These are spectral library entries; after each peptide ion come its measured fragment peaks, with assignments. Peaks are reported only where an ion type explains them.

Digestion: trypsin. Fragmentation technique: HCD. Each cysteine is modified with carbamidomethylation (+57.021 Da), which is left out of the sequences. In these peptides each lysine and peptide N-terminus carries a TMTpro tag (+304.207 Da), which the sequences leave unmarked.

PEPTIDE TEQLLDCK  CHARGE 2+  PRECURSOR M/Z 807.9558
[305.215]=370 (whole tag),
[378.268]=66 (a1),
[406.263]=337 (b1),
[451.320]=354 (y1),
[507.312]=65 (a2),
[535.305]=382 (b2),
[611.351]=1000 (y2),
[635.369]=138 (a3),
[663.364]=711 (b3),
[726.378]=550 (y3),
[748.453]=192 (a4),
[776.448]=671 (b4),
[798.951]=75 (precursor-H2O++),
[799.442]=82 (precursor-NH3++),
[839.462]=453 (y4),
[861.539]=63 (a5),
[889.532]=436 (b5),
[952.546]=230 (y5),
[1004.559]=695 (b6),
[1063.581]=63 (y6-NH3),
[1080.607]=110 (y6),
[1136.596]=56 (a7),
[1164.590]=106 (b7),
[1209.648]=120 (y7)
Est. probability: 99%

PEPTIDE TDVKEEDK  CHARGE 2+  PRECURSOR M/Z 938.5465
[305.215]=680 (whole tag),
[406.262]=219 (b1),
[451.320]=1000 (y1),
[521.290]=691 (b2),
[566.347]=238 (y2),
[620.358]=170 (b3),
[678.404]=114 (y6++),
[695.390]=182 (y3),
[713.384]=89 (b7++),
[806.420]=95 (y4-H2O),
[824.430]=160 (y4),
[930.039]=237 (precursor-NH3++),
[1052.665]=202 (b4),
[1181.703]=144 (b5),
[1182.708]=175 (b5 13C),
[1256.731]=98 (y5),
[1257.740]=139 (y5 13C),
[1310.749]=106 (b6),
[1311.751]=163 (b6 13C),
[1355.804]=98 (y6),
[1425.770]=246 (b7)
Est. probability: 99%

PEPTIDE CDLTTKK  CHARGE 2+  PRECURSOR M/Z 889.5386
[305.214]=754 (whole tag),
[451.320]=1000 (y1),
[465.246]=209 (b1),
[580.273]=803 (b2),
[599.906]=223 (y5++),
[693.358]=328 (b3),
[794.402]=199 (b4),
[877.440]=94 (b5-H2O),
[880.535]=144 (precursor-H2O++),
[883.625]=267 (y2),
[895.450]=195 (b5),
[984.668]=279 (y3),
[1085.717]=284 (y4),
[1198.803]=346 (y5),
[1313.835]=171 (y6),
[1327.758]=203 (b6)
Est. probability: 99%

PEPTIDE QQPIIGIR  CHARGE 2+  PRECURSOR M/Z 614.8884
[158.092]=226 (y1-NH3),
[175.119]=877 (y1),
[305.214]=495 (whole tag),
[328.198]=204 (y3-NH3),
[345.225]=205 (y3),
[381.250]=163 (internal PIIG),
[405.280]=174 (a1),
[433.273]=555 (b1),
[441.282]=223 (y4-NH3),
[458.309]=177 (y4),
[533.337]=109 (a2),
[561.332]=1000 (b2),
[651.417]=189 (y6-NH3),
[668.446]=545 (y6),
[743.473]=189 (a4),
[771.469]=366 (b4),
[796.506]=336 (y7),
[884.554]=120 (b5),
[941.574]=186 (b6)
Est. probability: 99%